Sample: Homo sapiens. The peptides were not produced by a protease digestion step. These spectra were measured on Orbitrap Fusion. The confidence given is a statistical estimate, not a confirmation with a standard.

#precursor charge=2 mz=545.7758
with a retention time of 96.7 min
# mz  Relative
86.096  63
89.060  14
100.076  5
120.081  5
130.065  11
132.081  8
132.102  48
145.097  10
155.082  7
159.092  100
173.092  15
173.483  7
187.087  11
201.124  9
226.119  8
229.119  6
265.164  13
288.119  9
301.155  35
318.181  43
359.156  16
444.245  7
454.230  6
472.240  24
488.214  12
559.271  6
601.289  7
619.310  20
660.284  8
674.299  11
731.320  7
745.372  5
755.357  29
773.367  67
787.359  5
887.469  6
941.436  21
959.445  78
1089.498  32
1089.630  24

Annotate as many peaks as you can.
132.102 = y1; 318.181 = y2; 619.310 = y5; 173.092 = b2; 359.156 = b4; 472.240 = b5; 559.271 = b6; 674.299 = b7; 773.367 = b8; 959.445 = b9; 155.082 = b2-18; 226.119 = b3-18; 454.230 = b5-18; 755.357 = b8-18; 941.436 = b9-18; 145.097 = a2; 444.245 = a5; 745.372 = a8; 201.124 = internal IS; 229.119 = internal DI; 288.119 = internal TAD; 488.214 = internal SDVW; 86.096 = immonium L/I; 159.092 = immonium W

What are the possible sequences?
ATADISDVWL
Probability correct: 99%
Could also be: none close

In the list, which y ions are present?
y1, y2 and y5.

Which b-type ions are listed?
b2, b4, b5, b6, b7, b8 and b9.